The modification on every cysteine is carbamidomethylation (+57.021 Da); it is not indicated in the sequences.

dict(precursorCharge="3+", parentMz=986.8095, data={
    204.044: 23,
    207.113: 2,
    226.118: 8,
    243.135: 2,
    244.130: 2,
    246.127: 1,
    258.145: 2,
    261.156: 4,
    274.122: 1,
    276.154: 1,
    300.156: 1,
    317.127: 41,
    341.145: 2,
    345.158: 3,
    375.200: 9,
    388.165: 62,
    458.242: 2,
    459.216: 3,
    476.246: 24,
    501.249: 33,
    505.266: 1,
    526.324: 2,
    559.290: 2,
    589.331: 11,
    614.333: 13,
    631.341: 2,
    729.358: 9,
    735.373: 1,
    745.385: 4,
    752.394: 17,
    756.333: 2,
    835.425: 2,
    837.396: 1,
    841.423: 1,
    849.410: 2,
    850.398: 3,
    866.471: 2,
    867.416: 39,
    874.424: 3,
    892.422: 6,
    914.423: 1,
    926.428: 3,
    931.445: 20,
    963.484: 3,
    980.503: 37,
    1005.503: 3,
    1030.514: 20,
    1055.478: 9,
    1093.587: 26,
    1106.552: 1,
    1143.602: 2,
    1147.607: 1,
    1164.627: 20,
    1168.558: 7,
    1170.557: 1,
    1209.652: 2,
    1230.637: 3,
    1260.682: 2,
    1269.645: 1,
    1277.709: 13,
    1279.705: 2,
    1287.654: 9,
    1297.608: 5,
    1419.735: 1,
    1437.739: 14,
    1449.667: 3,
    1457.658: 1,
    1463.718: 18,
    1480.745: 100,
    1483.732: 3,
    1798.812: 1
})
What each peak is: [(258.145, "y2-H2O+"), (276.154, "y2+"), (631.341, "y6+"), (745.385, "y7+"), (756.333, "b6+"), (874.424, "y8+"), (914.423, "y9-NH3+"), (926.428, "b8+"), (931.445, "y9+"), (1030.514, "y10+"), (1055.478, "b9+"), (1143.602, "y11+"), (1168.558, "b10+"), (1230.637, "y12+"), (1269.645, "y13-H2O+"), (1287.654, "y13+"), (1297.608, "b11+"), (1457.658, "b12+"), (1798.812, "b16-NH3+")]
Proposed sequence: LQDHDFIGEIECTLGSIVGENGGQLEK
Assignment confidence: very likely, 90%
Modified residues: only the fixed ones | Elemental formula: C126H200N34O46S | Calculated monoisotopic mass: 2957.4077 Da | Mass error: -0.3 ppm | Explained intensity: 14% | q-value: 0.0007 | Protein match: C2 domain-containing protein (NEMVEDRAFT_v1g241105, A7RW53) | Residues the ladder does not order: L1-F6, I7-G8, T13-L14, G22-L25, E26-K27

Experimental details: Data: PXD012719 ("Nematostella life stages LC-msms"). The sample was prepared from Nematostella vectensis. The protease here was trypsin. Instrument of acquisition: Q Exactive. Charge deconvolution was applied to those fragments whose charge was readable.